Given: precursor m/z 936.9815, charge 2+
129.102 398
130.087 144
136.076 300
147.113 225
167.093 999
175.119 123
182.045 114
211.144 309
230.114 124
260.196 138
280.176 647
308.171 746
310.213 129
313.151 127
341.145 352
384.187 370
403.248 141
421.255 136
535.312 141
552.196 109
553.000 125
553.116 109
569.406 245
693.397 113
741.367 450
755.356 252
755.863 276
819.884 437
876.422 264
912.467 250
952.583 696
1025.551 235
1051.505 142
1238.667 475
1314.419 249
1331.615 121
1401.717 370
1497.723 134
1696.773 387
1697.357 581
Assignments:
1238.667: y12
129.102: y1-18
1401.717: y13
341.145: b4-18
136.076: imm Y
912.467: y8
1025.551: y9
147.113: y1
130.087: y1-17
535.312: y5
230.114: internal TGA
Possible peptides:
  ETGALYGGVLYVDSLSTK (90%)
PTMs: none; Theoretical neutral mass: 1871.9517 Da; Explained intensity: 26%; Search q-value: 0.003; Measured neutral mass: 1871.948 Da; Order not shown by the fragments: E1-L5, G7-V9, Y11-D13, S14-T17

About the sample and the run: Digest: trypsin. Acquisition instrument: Q Exactive HF.